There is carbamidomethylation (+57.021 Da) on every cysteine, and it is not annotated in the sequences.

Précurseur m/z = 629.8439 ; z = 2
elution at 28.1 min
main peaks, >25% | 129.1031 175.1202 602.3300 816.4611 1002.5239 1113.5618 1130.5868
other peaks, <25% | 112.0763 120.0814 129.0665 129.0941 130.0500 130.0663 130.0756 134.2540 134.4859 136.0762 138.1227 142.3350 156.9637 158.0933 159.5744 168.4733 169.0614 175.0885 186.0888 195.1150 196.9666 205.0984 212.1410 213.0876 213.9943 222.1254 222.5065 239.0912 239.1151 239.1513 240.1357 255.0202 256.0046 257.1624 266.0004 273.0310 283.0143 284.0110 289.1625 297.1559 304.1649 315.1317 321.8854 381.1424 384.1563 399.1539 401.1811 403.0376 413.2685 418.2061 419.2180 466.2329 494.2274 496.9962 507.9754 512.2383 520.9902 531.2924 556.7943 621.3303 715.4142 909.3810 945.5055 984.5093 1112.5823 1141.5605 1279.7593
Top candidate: KQGETLALNER, 0.99
Elemental formula: C52H91N17O19
Theoretical neutral mass: 1257.6677 Da
Precursor error: +4.4 ppm
Bond coverage: 10 of 10
Measured neutral mass: 1257.673 Da
Peak labels:
* 1002.5239 = y9
* 816.4611 = y7
* 1113.5618 = y10-NH3
* 602.3300 = y5
* 1130.5868 = y10
* 175.1202 = y1
* 715.4142 = y6
* 239.1513 = b2-H2O
* 240.1357 = b2-NH3
* 531.2924 = y4
* 1112.5823 = y10-H2O
* 418.2061 = y3
* 257.1624 = b2
* 945.5055 = y8
* 304.1649 = y2
* 984.5093 = y9-H2O
* 556.7943 = y10-H2O++
* 621.3303 = parent-NH3++
* 315.1317 = int QGE
* 186.0888 = int QG
* 158.0933 = y1-NH3
* 401.1811 = y3-NH3
* 297.1559 = b3-NH3

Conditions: Species sampled: Homo sapiens. Fragmentation technique: HCD.